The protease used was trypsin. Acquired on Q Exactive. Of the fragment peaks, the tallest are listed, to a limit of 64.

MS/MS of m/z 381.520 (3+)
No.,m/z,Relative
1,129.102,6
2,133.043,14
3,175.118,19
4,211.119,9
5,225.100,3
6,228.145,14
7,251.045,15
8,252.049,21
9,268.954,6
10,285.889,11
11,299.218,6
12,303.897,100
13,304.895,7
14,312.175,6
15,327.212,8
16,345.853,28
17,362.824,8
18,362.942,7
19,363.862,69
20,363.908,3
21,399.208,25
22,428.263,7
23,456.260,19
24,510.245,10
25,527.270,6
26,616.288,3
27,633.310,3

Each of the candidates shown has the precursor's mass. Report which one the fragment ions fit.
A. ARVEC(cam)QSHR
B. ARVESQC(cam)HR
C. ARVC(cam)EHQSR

It's A: ARVEC(cam)QSHR.

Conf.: 0.99
Identified fragments: 175.118 [y1]; 312.175 [y2]; 399.208 [y3]; 527.270 [y4]; 228.145 [b2]; 327.212 [b3]; 456.260 [b4]; 616.288 [b5]; 510.245 [y4-17]; 211.119 [b2-17]; 299.218 [a3]; 428.263 [a4]; 133.043 [imm C(cam)]